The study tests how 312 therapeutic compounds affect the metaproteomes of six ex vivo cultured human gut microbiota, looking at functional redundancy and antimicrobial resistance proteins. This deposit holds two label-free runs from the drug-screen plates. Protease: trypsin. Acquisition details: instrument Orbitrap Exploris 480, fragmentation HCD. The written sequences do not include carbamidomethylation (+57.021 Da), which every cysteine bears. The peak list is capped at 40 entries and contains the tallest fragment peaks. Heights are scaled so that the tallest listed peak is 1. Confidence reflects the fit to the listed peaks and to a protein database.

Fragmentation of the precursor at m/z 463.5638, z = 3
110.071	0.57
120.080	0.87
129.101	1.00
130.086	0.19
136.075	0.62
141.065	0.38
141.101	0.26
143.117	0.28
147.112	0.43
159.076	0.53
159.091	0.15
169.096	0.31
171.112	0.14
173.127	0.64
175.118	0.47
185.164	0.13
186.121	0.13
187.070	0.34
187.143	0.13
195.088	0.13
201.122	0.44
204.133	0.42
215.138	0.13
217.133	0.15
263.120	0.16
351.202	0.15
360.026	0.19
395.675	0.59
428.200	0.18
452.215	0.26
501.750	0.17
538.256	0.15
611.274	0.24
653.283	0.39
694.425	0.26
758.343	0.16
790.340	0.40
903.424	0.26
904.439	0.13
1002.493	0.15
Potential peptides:
* GETVVLHDEFSR: 0.99
Elemental formula: C60H93N17O21
Explained intensity: 49%
Cleavages seen: 7 of 11
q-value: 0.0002
Residues whose order the peaks leave open: G1-E2, T3-V4, E9-S11
Identified fragments:
imm H: 110.071
imm F: 120.080
a(2): 159.076
int(TV-CO): 173.127
y(1): 175.118
b(2): 187.070
int(TV): 201.122
y(6)++: 395.675
y(7)++: 452.215
y(8)++: 501.750
y(4): 538.256
y(5): 653.283
y(6): 790.340
y(7): 903.424
y(8): 1002.493